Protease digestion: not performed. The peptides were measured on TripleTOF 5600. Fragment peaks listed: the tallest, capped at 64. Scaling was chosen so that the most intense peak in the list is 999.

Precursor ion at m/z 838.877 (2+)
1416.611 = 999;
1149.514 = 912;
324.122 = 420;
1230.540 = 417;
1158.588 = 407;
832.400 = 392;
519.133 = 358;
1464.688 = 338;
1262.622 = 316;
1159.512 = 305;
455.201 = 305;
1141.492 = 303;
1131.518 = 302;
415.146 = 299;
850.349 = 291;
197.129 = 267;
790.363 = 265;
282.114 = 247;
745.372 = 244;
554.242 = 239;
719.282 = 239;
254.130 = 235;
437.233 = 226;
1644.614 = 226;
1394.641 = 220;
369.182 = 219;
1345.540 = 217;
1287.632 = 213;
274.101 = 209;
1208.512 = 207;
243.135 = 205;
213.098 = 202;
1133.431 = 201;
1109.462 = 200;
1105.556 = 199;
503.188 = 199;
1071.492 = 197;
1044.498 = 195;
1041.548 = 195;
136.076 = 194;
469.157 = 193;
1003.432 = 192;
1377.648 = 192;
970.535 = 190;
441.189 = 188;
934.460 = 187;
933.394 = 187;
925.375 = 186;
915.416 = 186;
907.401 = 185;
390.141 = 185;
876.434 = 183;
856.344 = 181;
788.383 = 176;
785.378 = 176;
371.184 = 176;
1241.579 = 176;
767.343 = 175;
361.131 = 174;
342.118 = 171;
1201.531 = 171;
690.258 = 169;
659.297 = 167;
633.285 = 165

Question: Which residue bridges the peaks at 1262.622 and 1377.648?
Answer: Difference 115.026, in line with aspartate (D) (residue mass 115.027).

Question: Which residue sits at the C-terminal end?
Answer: That is leucine or isoleucine (L/I).

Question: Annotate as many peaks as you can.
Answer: y6 (633.285), y8 +RS (876.434), y10 +WS (1149.514), y11 +L (1262.622), y12 +D (1377.648), y13 +S (1464.688), b2 +DP (213.098), b4 +SD (415.146), b9 (1044.498), b10 +D (1159.512), b12 +GE (1345.540), b13 +A (1416.611), y2-H2O (243.135), y10-H2O (1131.518), b3-H2O (282.114), b10-H2O (1141.492)

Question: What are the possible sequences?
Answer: DPSDLWSRSDGEAEL (99%)